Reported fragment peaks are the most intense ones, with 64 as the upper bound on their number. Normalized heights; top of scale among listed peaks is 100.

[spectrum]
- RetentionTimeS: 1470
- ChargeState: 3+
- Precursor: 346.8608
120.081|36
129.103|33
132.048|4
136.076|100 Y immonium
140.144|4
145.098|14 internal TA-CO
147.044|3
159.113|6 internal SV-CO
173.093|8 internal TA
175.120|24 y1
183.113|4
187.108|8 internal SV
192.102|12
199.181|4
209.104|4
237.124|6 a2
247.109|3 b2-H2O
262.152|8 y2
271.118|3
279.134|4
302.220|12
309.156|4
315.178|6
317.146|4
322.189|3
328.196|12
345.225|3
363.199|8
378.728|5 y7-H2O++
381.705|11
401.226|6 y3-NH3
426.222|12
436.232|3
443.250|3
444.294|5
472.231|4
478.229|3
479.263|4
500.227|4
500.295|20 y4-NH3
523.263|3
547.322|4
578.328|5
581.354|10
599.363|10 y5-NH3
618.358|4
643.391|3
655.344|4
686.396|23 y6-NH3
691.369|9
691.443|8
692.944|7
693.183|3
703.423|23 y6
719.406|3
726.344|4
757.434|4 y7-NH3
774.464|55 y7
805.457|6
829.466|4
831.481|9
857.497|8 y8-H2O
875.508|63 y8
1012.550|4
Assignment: YTASVVRSR
Certainty: 0.99
Modifications: none
Elemental formula: C44H75N15O14
Calculated mass: 1037.5618 Da
Precursor mass error: -1.2 ppm
Share of listed intensity explained: 57%
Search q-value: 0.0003
From protein: Cyclic AMP-responsive element-binding protein 3-like protein 2 (CREB3L2, Q70SY1)
Protein positions: 419-427
Taxon: Homo sapiens

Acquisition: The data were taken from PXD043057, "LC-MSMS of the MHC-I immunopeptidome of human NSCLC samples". The sample analysed here came from Homo sapiens. Proteogenomic study of the MHC class I immunopeptidome of primary non-small cell lung cancer tumors, using sample-specific RNA-seq databases to identify MHC I-associated peptides and classify them as mutated or unmutated tumor antigens. All runs are tumor samples from individual patients, some injected twice, with no treatment or control groups. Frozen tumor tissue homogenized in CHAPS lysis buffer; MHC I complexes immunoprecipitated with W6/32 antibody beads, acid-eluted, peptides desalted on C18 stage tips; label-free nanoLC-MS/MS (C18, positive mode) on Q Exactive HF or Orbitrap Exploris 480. The sample: material: lung tumor tissue; clinical group: non-small cell lung carcinoma; extract: MHC class I immunoprecipitation (W6/32), eluted peptides. No protease was used to prepare these peptides.